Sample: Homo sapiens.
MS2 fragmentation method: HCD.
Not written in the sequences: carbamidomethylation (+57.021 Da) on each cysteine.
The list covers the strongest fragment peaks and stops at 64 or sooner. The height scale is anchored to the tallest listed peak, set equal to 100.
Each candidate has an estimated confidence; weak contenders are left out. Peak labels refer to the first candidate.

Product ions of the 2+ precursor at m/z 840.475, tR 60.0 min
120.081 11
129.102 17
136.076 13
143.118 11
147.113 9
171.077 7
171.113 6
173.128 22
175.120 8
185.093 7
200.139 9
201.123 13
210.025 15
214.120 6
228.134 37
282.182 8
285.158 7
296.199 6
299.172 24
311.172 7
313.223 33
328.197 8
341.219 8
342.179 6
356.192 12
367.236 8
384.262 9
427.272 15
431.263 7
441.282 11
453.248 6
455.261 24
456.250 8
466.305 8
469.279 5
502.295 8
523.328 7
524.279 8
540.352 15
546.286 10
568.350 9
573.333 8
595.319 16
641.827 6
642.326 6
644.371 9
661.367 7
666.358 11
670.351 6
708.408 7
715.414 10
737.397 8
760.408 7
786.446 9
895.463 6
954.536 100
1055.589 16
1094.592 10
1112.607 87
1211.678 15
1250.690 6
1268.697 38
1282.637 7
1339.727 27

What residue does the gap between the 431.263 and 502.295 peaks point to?
Measured gap 71.032 versus residue mass 71.037: a match to alanine (A).

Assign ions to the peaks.
147.113 -> y1, 431.263 -> y5, 502.295 -> y6, 573.333 -> y7, 644.371 -> y8, 715.414 -> y9, 786.446 -> y10, 954.536 -> y12, 1055.589 -> y13, 1112.607 -> y14, 1211.678 -> y15, 1268.697 -> y16, 1339.727 -> y17, 171.113 -> b2, 228.134 -> b3, 341.219 -> b4, 469.279 -> b6, 568.350 -> b7, 129.102 -> y1-H2O, 201.123 -> y2-NH3, 1094.592 -> y14-H2O, 1250.690 -> y16-H2O, 661.367 -> y17-H2O^2, 708.408 -> b9-H2O, 143.118 -> a2, 200.139 -> a3, 313.223 -> a4, 441.282 -> a6, 540.352 -> a7, 214.120 -> int GVG, 285.158 -> int AGVG, 299.172 -> int GGIA, 311.172 -> int PAAA, 453.248 -> int PAAAAA

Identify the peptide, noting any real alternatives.
IGGIAGVGTPAAAAAAAAAAK, confident, 99%

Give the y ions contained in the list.
y1, y5, y6, y7, y8, y9, y10, y12, y13, y14, y15, y16 and y17.